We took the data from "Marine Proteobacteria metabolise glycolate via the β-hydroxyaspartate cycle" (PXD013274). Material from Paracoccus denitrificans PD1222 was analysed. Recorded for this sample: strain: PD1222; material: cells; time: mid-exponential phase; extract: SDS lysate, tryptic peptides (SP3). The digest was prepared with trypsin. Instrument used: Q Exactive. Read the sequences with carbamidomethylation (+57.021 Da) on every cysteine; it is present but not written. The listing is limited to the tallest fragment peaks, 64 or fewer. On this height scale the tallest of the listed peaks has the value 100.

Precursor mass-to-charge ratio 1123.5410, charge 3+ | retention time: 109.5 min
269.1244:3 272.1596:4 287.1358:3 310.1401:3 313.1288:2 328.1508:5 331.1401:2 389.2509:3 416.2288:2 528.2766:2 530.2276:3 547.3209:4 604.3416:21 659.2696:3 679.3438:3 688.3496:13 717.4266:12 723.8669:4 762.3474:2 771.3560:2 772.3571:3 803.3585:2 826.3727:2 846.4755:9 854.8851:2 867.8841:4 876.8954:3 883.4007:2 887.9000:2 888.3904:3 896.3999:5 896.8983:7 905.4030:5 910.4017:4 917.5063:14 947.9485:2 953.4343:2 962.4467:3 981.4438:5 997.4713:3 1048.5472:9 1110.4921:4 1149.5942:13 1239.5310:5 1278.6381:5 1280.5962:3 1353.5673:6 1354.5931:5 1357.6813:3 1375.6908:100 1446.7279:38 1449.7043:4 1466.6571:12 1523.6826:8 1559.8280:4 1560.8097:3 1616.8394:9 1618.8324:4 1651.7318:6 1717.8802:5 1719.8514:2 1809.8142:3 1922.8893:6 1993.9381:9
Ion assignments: 269.1244 (internal GQT-H2O) | 272.1596 (internal TGI) | 287.1358 (internal GQT) | 310.1401 (internal PET-H2O) | 313.1288 (b3-H2O) | 328.1508 (internal PET) | 331.1401 (b3) | 389.2509 (y3) | 530.2276 (internal PETMA) | 547.3209 (y5) | 604.3416 (y6) | 659.2696 (internal PETMAE) | 679.3438 (y13-H2O^2+) | 688.3496 (y13^2+) | 717.4266 (y7) | 723.8669 (y14^2+) | 762.3474 (b14^2+) | 826.3727 (b15^2+) | 846.4755 (y8) | 867.8841 (b16-H2O^2+) | 876.8954 (b16^2+) | 896.3999 (b17-H2O^2+) | 896.8983 (b17-NH3^2+) | 905.4030 (b17^2+) | 910.4017 (b8) | 917.5063 (y9) | 953.4343 (b18-NH3^2+) | 981.4438 (b9) | 997.4713 (b19^2+) | 1048.5472 (y10) | 1110.4921 (b10) | 1149.5942 (y11) | 1239.5310 (b11) | 1278.6381 (y12) | 1353.5673 (b12) | 1357.6813 (y13-H2O) | 1375.6908 (y13) | 1446.7279 (y14) | 1466.6571 (b13) | 1523.6826 (b14) | 1616.8394 (y16) | 1651.7318 (b15) | 1717.8802 (y17) | 1809.8142 (b17) | 1922.8893 (b18) | 1993.9381 (b19)
Leading candidate: WSGIEAEHAEENLGQTGIAPETMAEIGSALTR - high
Molecular formula: C143H226N40O52S | Calculated mass: 3367.5990 Da | Share of listed intensity explained: 89% | Backbone bonds with an ion: 22 of 31 | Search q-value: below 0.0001 | Protein match: 2-oxoglutarate dehydrogenase E1 component (Pden_0555, A1AZH3) | Protein positions: 574-605 | Precursor neutral mass: 3367.601 Da